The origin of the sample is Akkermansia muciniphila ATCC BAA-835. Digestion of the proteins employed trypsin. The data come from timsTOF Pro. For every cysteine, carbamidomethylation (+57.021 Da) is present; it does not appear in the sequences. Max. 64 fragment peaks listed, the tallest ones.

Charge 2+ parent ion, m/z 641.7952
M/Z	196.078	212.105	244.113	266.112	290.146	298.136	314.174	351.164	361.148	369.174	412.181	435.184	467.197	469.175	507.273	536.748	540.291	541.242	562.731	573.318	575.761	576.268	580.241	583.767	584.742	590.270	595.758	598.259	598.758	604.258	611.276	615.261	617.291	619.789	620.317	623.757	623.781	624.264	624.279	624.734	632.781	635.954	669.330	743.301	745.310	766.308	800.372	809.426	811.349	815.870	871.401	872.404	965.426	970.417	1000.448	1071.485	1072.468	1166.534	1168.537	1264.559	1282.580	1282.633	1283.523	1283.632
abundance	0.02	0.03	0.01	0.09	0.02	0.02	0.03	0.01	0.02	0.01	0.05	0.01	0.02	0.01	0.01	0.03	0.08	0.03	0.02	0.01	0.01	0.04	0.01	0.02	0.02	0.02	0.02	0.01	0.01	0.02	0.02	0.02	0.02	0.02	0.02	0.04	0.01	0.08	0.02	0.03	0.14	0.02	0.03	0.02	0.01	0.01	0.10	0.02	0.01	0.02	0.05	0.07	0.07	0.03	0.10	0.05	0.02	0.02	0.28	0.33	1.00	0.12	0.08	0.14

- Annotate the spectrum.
  y2 +DR (290.146); y4 +HI (540.291); y5 +E (669.330); y6 +M (800.372); y7 +A (871.401); y8 +E (1000.448); y9 +A (1071.485); y10 +P (1168.537); b2 +NP (212.105); b4 +AE (412.181); b7 +AME (743.301); y10-H2O^2+ (575.761); y10-NH3^2+ (576.268); b3-NH3 (266.112); p-H2O^2+ (632.781); p (1282.580); int PAEA (369.174)

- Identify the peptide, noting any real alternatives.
  - NPAEAMEHIDR - 99%

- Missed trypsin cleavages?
  Missed sites: 0.